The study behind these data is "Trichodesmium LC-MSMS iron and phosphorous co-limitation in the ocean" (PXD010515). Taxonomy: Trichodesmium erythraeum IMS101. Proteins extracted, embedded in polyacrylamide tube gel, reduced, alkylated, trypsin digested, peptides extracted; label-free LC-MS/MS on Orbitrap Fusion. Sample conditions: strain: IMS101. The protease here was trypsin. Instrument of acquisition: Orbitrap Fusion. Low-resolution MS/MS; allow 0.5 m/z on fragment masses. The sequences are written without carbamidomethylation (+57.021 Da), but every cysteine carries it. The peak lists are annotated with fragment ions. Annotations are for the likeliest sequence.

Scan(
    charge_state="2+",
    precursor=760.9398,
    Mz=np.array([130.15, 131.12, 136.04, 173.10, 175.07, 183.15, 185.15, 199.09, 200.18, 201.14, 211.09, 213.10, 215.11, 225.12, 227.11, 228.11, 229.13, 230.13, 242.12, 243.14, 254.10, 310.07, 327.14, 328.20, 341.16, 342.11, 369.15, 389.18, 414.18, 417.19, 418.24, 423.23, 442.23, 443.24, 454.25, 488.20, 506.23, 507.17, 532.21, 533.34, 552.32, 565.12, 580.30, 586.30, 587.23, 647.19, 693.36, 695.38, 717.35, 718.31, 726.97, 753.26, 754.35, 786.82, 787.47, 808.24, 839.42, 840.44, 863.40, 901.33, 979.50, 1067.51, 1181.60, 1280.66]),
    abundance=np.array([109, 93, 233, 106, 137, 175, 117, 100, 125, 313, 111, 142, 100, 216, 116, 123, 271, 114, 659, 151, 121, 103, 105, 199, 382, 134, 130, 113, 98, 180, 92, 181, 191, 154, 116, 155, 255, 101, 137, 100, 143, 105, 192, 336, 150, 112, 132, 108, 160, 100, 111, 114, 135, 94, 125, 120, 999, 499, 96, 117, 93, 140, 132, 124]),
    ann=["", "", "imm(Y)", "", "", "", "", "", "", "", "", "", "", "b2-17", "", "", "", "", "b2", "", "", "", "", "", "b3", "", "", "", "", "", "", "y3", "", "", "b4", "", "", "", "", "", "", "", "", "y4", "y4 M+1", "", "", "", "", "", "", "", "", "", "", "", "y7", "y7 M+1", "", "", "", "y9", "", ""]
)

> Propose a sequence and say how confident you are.
IQVILDPGVYYLK - confident

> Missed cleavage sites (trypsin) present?
None present.

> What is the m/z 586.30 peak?
For m/z 586.30, the assignment is y4: the last 4 residues (YYLK), charge 1+.

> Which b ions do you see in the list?
b2, b3 and b4.

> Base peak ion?
m/z 839.42 corresponds to y7, i.e. the last 7 residues (PGVYYLK), charge 1+.